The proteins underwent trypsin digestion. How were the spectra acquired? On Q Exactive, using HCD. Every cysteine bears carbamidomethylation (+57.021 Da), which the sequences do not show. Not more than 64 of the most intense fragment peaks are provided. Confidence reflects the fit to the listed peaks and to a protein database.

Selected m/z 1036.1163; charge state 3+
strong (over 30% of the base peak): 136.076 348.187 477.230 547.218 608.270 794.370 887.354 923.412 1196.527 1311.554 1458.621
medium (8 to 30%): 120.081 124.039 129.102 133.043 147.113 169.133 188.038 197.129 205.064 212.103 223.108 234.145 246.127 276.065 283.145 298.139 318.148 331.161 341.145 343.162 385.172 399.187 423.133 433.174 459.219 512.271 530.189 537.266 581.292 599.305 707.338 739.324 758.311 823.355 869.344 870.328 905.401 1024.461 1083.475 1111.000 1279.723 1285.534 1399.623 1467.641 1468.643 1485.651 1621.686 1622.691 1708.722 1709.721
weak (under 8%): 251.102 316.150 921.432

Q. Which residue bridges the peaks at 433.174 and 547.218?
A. They sit 114.044 apart, and that matches asparagine (N) (residue mass 114.043).

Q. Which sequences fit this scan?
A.
1) GM[+15.9949]LDNPNEPVSDLSYFDCIESVMENSK | 99%

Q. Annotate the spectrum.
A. 120.081 -> immonium F, 129.102 -> y1-H2O, 133.043 -> immonium C(cam), 136.076 -> immonium Y, 147.113 -> y1, 169.133 -> int(PV-CO), 197.129 -> int(PV), 205.064 -> b2, 212.103 -> int(NP), 223.108 -> int(SY-CO), 234.145 -> y2, 251.102 -> int(SY), 276.065 -> int(DC), 298.139 -> int(SDL-H2O), 316.150 -> int(SDL), 318.148 -> b3, 331.161 -> y3-NH3, 341.145 -> int(PNE), 343.162 -> int(LDN), 348.187 -> y3, 399.187 -> int(PVSD), 423.133 -> int(FDC), 433.174 -> b4, 459.219 -> y4-H2O, 477.230 -> y4, 512.271 -> int(PVSDL), 530.189 -> b5-NH3, 537.266 -> int(PNEPV), 547.218 -> b5, 599.305 -> int(PVSDLS), 608.270 -> y5, 707.338 -> y6, 758.311 -> b7, 794.370 -> y7, 823.355 -> b8-CH4SO, 869.344 -> b8-H2O, 870.328 -> b8-NH3, 887.354 -> b8, 905.401 -> y8-H2O, 923.412 -> y8, 1083.475 -> b10, 1196.527 -> y10, 1285.534 -> b12, 1311.554 -> y11, 1458.621 -> y12, 1467.641 -> b14-H2O, 1468.643 -> b14-H2O M+1, 1485.651 -> b14, 1621.686 -> y13, 1622.691 -> y13 M+1, 1708.722 -> y14, 1709.721 -> y14 M+1